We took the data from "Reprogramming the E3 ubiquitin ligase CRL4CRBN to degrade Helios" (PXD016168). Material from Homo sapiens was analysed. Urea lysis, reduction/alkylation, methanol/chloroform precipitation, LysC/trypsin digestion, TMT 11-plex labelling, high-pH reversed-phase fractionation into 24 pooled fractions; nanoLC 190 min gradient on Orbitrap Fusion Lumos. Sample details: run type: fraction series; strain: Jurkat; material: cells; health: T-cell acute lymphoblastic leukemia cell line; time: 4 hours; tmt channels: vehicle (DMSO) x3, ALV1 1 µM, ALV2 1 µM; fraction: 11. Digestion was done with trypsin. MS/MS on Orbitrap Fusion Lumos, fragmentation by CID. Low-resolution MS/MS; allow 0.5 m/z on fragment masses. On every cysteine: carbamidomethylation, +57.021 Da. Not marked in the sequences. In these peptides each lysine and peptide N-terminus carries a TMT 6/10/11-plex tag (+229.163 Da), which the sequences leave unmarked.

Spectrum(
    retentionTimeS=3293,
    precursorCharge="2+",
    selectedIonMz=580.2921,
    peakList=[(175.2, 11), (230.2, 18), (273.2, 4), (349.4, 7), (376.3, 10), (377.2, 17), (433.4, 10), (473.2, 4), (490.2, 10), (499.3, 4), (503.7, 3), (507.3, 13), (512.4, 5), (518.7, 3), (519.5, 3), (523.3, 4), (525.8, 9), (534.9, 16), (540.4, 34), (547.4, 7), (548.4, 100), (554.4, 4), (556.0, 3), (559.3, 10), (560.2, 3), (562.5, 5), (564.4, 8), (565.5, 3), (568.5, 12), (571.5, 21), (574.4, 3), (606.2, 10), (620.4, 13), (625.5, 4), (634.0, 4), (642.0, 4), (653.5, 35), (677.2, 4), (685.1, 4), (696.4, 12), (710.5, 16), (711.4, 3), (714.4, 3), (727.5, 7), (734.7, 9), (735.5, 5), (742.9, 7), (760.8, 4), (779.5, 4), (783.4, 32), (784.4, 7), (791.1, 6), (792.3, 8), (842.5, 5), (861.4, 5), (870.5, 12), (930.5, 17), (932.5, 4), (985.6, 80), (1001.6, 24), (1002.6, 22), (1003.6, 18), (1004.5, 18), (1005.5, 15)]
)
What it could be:
1. FYIGCDR | confident, 99%
Mods: only the fixed ones
Elemental formula: C49[13C]4H79N12[15N]O14S
Precursor mass error: +0.2 ppm
Explained intensity: 42%
Bond coverage: 6 of 6
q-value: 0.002
Source protein: Nucleosome-remodeling factor subunit BPTF (BPTF, Q12830)
Location: 2881-2887
Protein's organism: Homo sapiens
Order not fixed by the main ion series: none
Explained peaks:
175.2 y1
273.2 y2-17
349.4 a1
377.2 b1
490.2 y4-17
507.3 y4
512.4 a2
540.4 b2
571.5 parent-18^2
620.4 y5
625.5 a3
653.5 b3
710.5 b4
711.4 b4 isotope
783.4 y6
784.4 y6 isotope
842.5 a5
870.5 b5
985.6 b6